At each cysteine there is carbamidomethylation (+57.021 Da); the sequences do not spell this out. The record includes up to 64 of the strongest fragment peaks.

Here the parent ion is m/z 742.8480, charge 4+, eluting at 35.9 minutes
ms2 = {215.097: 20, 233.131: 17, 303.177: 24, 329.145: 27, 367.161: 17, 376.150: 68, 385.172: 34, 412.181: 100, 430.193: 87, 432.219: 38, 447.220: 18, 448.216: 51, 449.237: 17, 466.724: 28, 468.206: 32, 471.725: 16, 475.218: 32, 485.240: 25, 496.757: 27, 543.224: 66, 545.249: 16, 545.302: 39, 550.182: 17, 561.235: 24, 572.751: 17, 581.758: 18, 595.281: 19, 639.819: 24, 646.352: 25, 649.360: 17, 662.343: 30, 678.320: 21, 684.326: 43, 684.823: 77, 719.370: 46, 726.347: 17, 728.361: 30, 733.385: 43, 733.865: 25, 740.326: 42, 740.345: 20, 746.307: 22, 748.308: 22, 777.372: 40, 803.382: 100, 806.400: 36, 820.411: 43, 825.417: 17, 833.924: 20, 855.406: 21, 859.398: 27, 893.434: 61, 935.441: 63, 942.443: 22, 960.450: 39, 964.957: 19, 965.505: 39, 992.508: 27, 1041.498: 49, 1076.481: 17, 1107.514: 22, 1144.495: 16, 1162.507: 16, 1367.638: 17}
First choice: DVNTMPGPTQNM(+15.99)LSVPYDVSSGGGVHHR
Est. probability: 0.98
Modifications: oxidation on M12 | Elemental formula: C124H194N38O43S2 | Calculated mass: 2967.3603 Da | Explained intensity: 46% | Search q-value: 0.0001
Fragment matches:
* 329.145 = b_3
* 376.150 = internal-PYD
* 412.181 = b_4-H2O
* 430.193 = b_4
* 447.220 = y_9 2+
* 449.237 = y_3
* 475.218 = internal-VPYD
* 496.757 = y_10 2+
* 543.224 = b_5-H2O
* 561.235 = b_5
* 595.281 = internal-PGPTQN
* 662.343 = y_6
* 684.326 = y_13 2+
* 719.370 = y_7
* 733.865 = y_14 2+
* 777.372 = y_15 2+
* 803.382 = y_23 3+
* 806.400 = y_8
* 825.417 = y_16-NH3 2+
* 833.924 = y_16 2+
* 893.434 = y_9
* 992.508 = y_10
* 1107.514 = y_11
* 1367.638 = y_13

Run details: The analysed material came from Arabidopsis thaliana. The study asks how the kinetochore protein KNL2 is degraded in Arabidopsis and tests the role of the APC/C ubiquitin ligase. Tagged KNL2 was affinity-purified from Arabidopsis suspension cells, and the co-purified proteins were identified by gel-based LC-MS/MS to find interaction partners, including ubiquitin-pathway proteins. Sample conditions: extract: IgG bead affinity purification, in-gel tryptic digest. Protease: trypsin. Mass spectrometer used: maXis.